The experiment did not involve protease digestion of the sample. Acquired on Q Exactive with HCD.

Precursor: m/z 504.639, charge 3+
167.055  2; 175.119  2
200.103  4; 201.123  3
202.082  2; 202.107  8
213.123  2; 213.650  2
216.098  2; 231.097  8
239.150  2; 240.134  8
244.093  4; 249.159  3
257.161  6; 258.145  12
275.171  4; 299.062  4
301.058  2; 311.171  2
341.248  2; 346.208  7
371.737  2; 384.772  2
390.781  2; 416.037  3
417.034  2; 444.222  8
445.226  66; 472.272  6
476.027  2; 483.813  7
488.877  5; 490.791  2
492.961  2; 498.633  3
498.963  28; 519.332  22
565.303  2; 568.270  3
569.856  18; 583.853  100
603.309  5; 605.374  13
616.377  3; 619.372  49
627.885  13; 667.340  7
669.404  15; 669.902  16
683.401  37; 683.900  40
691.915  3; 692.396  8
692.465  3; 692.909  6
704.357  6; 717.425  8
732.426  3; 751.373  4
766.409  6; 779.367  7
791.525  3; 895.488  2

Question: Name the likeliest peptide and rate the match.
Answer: IRRIVAVTGAEAQK
Confidence in the match: 99%

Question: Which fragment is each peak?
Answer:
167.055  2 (unassigned); 175.119  2 (unassigned)
200.103  4 (int(AQ)); 201.123  3 (int(VT))
202.082  2 (unassigned); 202.107  8 (unassigned)
213.123  2 (unassigned); 213.650  2 (b3 2+)
216.098  2 (unassigned); 231.097  8 (unassigned)
239.150  2 (unassigned); 240.134  8 (unassigned)
244.093  4 (unassigned); 249.159  3 (unassigned)
257.161  6 (y2-H2O); 258.145  12 (y2-NH3)
275.171  4 (y2); 299.062  4 (unassigned)
301.058  2 (unassigned); 311.171  2 (unassigned)
341.248  2 (unassigned); 346.208  7 (y3)
371.737  2 (unassigned); 384.772  2 (unassigned)
390.781  2 (unassigned); 416.037  3 (unassigned)
417.034  2 (unassigned); 444.222  8 (unassigned)
445.226  66 (unassigned); 472.272  6 (unassigned)
476.027  2 (unassigned); 483.813  7 (b9 2+)
488.877  5 (unassigned); 490.791  2 (unassigned)
492.961  2 (unassigned); 498.633  3 (precursor-H2O 3+)
498.963  28 (precursor-NH3 3+); 519.332  22 (b10 2+)
565.303  2 (unassigned); 568.270  3 (unassigned)
569.856  18 (unassigned); 583.853  100 (b11 2+)
603.309  5 (y6); 605.374  13 (unassigned)
616.377  3 (unassigned); 619.372  49 (b12 2+)
627.885  13 (unassigned); 667.340  7 (unassigned)
669.404  15 (unassigned); 669.902  16 (unassigned)
683.401  37 (b13 2+); 683.900  40 (b13 2+ iso1)
691.915  3 (unassigned); 692.396  8 (unassigned)
692.465  3 (unassigned); 692.909  6 (unassigned)
704.357  6 (y7); 717.425  8 (unassigned)
732.426  3 (unassigned); 751.373  4 (unassigned)
766.409  6 (unassigned); 779.367  7 (unassigned)
791.525  3 (b7-NH3); 895.488  2 (unassigned)